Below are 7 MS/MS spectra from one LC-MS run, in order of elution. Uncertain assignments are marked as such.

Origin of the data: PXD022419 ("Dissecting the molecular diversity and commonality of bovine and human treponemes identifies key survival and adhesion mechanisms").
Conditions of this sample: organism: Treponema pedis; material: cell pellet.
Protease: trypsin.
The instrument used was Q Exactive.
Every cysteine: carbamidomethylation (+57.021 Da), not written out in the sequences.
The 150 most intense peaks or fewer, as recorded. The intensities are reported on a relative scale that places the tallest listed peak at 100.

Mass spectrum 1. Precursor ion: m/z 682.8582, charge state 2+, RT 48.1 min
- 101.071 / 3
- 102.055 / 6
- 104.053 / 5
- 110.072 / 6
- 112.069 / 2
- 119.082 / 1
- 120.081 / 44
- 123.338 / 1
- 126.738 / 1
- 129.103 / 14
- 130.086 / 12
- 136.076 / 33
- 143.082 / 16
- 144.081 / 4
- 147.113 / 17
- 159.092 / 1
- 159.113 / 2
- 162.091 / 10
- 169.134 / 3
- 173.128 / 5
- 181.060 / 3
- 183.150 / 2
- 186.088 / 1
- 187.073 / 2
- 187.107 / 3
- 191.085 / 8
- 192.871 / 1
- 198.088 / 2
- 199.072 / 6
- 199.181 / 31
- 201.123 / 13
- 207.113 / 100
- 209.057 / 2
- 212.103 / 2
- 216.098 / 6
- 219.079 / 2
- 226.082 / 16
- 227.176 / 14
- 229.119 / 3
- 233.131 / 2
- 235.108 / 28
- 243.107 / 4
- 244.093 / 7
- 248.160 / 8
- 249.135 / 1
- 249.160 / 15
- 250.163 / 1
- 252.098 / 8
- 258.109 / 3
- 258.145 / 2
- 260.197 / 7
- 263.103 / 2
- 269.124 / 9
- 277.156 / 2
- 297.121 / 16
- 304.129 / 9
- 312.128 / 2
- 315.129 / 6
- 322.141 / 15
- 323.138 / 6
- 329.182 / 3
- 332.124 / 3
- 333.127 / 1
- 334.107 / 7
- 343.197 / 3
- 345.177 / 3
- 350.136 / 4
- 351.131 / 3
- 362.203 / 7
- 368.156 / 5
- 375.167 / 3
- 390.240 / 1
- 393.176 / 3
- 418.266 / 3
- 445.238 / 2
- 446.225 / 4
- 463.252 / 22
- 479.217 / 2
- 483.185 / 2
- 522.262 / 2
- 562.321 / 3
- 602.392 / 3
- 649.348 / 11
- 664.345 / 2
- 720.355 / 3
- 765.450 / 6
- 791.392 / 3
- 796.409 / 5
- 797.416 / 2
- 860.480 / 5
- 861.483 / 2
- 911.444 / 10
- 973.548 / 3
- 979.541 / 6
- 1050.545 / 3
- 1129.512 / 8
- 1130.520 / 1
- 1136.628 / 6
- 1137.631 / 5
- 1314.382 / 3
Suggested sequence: ENAADVYTQIIK - 95%
Precursor error: +2.6 ppm
Matched intensity: 24%
Backbone bonds with an ion: 7 of 11
Protein match: TPR protein (TPE_1490, S5ZUV2)
Peak labels: 101.071 Imm-Q, 102.055 a1, 129.103 y1-H2O, 130.086 y1-NH3, 136.076 Imm-Y, 147.113 y1, 216.098 a2, 226.082 b2-H2O, 244.093 b2, 258.109 int AAD, 260.197 y2, 297.121 b3-H2O, 315.129 b3, 343.197 int TQI, 368.156 b4-H2O, 375.167 int YTQ-H2O, 393.176 int YTQ, 479.217 int DVYT, 483.185 b5-H2O, 602.392 y5, 765.450 y6, 979.541 y8
Likely co-fragmented peptide: SFSMDFSVTNTK, charge 2, m/z 682.32; its peaks: 235.108 b2, 248.160 y2, 322.141 b3, 362.203 y3, 463.252 y4, 562.321 y5, 649.348 y6, 911.444 y8, 1129.512 y10

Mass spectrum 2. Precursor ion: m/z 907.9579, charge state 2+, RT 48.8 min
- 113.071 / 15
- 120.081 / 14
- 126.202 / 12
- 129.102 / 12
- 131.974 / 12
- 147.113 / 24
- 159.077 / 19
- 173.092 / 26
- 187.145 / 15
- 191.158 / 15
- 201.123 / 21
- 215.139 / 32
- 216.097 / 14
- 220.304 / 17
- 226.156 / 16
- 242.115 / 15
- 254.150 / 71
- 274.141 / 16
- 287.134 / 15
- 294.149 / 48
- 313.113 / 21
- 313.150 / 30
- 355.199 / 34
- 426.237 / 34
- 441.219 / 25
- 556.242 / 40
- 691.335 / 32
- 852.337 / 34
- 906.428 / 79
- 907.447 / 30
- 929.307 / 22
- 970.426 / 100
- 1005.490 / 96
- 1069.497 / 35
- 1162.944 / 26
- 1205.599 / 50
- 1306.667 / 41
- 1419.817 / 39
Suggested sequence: no confident match

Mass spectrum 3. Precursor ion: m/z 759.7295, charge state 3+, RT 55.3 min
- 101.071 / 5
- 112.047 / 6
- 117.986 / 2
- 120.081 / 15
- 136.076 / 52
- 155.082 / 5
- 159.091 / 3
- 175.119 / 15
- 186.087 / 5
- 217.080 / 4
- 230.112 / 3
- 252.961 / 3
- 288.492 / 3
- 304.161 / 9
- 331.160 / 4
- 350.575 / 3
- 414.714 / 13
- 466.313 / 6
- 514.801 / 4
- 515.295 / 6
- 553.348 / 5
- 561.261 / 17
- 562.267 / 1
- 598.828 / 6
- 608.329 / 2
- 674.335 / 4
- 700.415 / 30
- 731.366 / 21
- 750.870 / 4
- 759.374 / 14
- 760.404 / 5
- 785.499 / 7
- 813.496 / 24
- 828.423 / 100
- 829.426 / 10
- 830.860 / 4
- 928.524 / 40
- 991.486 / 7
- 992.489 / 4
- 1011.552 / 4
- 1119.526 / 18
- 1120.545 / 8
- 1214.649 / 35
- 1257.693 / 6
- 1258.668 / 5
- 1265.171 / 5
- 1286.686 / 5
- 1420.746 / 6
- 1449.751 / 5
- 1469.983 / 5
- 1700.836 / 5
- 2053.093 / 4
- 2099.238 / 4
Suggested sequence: no reliable match
Seems to contain ions of: RPIVSFIDTQGAYPGLGAEER, charge 3, m/z 759.40; its peaks: 175.119 y1, 304.161 y2, 466.313 b4, 553.348 b5, 561.261 y5, 700.415 b6, 731.366 y7, 813.496 b7, 828.423 y8, 928.524 b8, 991.486 y9, 1214.649 b11

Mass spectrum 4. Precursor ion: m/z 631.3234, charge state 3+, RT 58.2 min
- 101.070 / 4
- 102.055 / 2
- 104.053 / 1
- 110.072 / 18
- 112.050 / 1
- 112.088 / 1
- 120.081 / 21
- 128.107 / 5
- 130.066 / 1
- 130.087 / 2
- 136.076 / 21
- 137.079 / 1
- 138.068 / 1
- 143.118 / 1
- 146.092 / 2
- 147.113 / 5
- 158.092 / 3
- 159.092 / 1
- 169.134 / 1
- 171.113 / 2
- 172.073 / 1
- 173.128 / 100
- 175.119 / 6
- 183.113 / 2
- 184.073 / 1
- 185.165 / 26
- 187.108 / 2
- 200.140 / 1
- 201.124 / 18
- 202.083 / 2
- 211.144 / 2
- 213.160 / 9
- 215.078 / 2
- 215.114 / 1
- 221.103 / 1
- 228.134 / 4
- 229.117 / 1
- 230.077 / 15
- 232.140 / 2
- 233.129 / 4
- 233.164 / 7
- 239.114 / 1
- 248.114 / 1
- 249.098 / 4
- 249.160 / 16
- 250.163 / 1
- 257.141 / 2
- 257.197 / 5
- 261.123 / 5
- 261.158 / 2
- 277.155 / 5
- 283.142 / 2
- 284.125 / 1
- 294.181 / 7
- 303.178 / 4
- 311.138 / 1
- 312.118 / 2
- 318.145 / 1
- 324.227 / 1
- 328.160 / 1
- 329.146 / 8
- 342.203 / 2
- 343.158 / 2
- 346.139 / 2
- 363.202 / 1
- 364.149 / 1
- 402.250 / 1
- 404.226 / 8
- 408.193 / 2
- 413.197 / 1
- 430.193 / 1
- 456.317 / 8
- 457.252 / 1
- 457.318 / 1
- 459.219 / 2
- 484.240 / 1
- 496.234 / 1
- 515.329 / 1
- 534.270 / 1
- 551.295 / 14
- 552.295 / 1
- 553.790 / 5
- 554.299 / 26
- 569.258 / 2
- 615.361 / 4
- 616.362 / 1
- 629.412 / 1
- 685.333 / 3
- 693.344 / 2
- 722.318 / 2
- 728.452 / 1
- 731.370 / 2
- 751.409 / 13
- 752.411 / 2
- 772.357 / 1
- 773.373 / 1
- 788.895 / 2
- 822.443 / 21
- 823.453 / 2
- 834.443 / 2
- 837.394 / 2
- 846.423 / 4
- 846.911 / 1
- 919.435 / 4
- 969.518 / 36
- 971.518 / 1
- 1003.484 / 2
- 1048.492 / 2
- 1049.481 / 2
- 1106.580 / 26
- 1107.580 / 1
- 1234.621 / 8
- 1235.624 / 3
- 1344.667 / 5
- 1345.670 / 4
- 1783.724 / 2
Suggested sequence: none found
Seems to contain ions of: SLNDVQQHFASLFTAGR, charge 3, m/z 630.99; its peaks: 175.119 y1, 201.124 b2, 232.140 y2, 303.178 y3, 404.226 y4, 430.193 b4, 551.295 y5, 751.409 y7, 822.443 y8, 969.518 y9, 1106.580 y10

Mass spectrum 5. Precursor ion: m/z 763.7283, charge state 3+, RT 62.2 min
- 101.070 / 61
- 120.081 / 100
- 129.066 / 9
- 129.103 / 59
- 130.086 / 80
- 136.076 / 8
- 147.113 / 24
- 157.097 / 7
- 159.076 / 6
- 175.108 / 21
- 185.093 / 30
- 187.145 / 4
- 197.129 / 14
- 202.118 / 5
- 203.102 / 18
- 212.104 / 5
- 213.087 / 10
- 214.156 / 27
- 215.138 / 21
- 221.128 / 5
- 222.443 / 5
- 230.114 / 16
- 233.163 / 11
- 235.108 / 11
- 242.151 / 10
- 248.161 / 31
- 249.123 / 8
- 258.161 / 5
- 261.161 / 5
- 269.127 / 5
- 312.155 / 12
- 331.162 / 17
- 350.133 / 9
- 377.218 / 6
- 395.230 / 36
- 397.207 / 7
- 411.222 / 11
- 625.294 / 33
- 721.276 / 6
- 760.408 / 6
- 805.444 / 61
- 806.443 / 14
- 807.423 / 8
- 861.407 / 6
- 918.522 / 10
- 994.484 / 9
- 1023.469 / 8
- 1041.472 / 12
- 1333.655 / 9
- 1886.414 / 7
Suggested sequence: TTQIFSDFDTSKIPDVVFTK - 90%
Precursor error: +2.4 ppm
Matched intensity: 79%
Backbone bonds with an ion: 7 of 19
Protein match: Uncharacterized protein TP-0789 domain-containing protein (TPE_1911, S5ZVP8)
Peak labels: 101.070 Imm-Q, 120.081 Imm-F, 129.103 y1-H2O, 130.086 y1-NH3, 147.113 y1, 175.108 a2, 185.093 b2-H2O, 202.118 int TQ-CO, 203.102 b2, 212.104 int TQ-H2O, 213.087 int PD, 214.156 int QI-CO, 221.128 int FT-CO, 230.114 int TQ, 233.163 int IF-CO, 235.108 int FS, 242.151 int QI, 248.161 y2, 249.123 int FT, 261.161 int IF, 312.155 int PDV, 331.162 b3, 350.133 int FSD, 377.218 y3-H2O, 395.230 y3, 411.222 int PDVV, 805.444 y7, 806.443 y7 iso1, 918.522 y8

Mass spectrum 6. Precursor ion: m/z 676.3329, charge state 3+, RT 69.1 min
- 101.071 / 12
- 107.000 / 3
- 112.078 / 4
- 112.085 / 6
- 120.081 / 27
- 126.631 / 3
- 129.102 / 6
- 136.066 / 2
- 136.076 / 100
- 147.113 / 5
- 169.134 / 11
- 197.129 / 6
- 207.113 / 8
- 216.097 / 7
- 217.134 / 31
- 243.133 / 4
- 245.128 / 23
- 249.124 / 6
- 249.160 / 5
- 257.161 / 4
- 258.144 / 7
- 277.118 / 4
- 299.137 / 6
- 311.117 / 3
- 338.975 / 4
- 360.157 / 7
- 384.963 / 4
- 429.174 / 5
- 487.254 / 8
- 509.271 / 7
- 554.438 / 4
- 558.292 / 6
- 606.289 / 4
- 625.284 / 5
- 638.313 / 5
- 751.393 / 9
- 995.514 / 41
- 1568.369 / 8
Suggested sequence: unknown

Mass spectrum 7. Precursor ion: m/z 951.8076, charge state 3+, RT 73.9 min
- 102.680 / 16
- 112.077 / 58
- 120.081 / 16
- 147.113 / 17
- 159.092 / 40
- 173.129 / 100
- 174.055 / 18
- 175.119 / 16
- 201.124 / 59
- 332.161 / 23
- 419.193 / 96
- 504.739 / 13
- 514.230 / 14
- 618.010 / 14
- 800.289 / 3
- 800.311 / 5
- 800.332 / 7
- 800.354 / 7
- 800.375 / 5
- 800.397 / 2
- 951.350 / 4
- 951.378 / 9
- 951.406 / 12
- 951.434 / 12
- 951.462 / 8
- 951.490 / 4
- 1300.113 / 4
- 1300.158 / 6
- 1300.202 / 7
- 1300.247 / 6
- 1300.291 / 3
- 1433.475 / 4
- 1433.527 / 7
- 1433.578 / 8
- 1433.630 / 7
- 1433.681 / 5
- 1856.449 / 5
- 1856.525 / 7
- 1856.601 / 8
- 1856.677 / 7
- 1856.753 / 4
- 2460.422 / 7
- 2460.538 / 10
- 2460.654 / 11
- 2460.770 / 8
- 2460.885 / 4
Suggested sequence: not identified